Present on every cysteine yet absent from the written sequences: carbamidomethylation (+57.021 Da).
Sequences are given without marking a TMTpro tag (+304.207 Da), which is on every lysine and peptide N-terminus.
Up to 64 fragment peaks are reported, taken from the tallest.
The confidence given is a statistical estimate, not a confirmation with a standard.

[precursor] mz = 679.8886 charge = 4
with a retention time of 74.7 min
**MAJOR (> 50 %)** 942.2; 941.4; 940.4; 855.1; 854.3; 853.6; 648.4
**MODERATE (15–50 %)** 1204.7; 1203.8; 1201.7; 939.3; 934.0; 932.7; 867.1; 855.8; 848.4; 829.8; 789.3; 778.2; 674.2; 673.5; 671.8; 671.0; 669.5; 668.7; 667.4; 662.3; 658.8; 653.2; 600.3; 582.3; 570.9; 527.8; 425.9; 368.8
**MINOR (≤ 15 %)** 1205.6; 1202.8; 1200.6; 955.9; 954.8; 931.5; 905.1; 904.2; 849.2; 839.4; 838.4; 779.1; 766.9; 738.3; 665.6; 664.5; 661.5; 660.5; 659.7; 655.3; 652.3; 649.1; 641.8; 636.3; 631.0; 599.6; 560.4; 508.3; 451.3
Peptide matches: {"KLPSQPTTDTSTDKER": "90%"}
PTMs: only the fixed ones | Mass error: +1.0 ppm | Backbone bonds with an ion: 4 of 15 | Neutral mass: 2715.525 Da
Peak annotations: 570.9 is y7(2+), 778.2 is y11(2+), 425.9 is b2(2+), 789.3 is b9(2+), 839.4 is b10(2+), 934.0 is y14(2+) or b12(2+)

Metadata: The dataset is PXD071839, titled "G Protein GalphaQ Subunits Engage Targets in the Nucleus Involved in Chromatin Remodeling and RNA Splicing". In terms of species, the sample is from Homo sapiens. Sample details: strain: HEK293A; material: cells; extract: streptavidin pulldown of biotinylated proteins; multiplexed conditions: Galphaq(Q209L)-TurboID, Galphaq(wild type)-TurboID, TurboID-CaaX control. The digestion used trypsin. Spectra were acquired by CID fragmentation; the instrument was Orbitrap Fusion. Fragments were measured at unit resolution, so match them within 0.5 m/z.